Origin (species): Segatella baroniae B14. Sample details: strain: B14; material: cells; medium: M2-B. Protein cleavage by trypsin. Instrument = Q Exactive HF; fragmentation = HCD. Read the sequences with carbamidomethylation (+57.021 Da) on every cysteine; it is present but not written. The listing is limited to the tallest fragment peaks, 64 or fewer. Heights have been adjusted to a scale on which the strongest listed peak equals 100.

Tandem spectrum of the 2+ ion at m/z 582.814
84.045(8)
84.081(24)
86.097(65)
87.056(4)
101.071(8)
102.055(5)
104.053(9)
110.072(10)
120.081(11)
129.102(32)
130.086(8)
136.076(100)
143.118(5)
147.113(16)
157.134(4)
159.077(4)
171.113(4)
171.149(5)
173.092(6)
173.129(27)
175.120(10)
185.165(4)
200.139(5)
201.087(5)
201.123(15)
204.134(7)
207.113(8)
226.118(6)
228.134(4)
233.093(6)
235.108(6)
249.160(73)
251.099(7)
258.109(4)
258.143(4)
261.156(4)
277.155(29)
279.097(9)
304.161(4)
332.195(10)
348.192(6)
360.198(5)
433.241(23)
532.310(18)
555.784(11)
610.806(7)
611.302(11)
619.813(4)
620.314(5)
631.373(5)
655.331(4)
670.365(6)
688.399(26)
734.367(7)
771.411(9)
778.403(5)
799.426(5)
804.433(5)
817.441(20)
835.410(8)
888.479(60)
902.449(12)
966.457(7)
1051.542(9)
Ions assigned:
m/z 84.045: imm E-H2O
m/z 84.081: imm K-NH3
m/z 86.097: imm L/I
m/z 101.071: imm Q
m/z 102.055: imm E
m/z 129.102: y1-H2O
m/z 130.086: y1-NH3
m/z 136.076: imm Y
m/z 147.113: y1
m/z 159.077: internal TG
m/z 173.092: internal AE-CO
m/z 201.087: internal AE
m/z 207.113: internal YA-CO
m/z 235.108: internal YA
m/z 249.160: a2
m/z 258.109: internal AEG
m/z 258.143: y2-NH3
m/z 277.155: b2
m/z 332.195: y3
m/z 348.192: b3
m/z 433.241: y4
m/z 532.310: y5
m/z 631.373: y6
m/z 688.399: y7
m/z 799.426: y8-H2O
m/z 817.441: y8
m/z 888.479: y9
m/z 1051.542: y10
Possible peptides: {"LYAEGVVTGQK": "almost certain"}
Chemical formula: C52H85N13O17 | Matched intensity: 69% | Bonds covered: 9 of 10 | Taxon: Segatella baroniae | Measured neutral mass: 1163.613 Da | Order not fixed by the main ion series: G9-Q10
Another precursor seems to contribute: SIMTNM(ox)LNAR [z=2] - y1 175.120, b2 201.123, y3 360.198, y6 734.367, y7 835.410, y8 966.457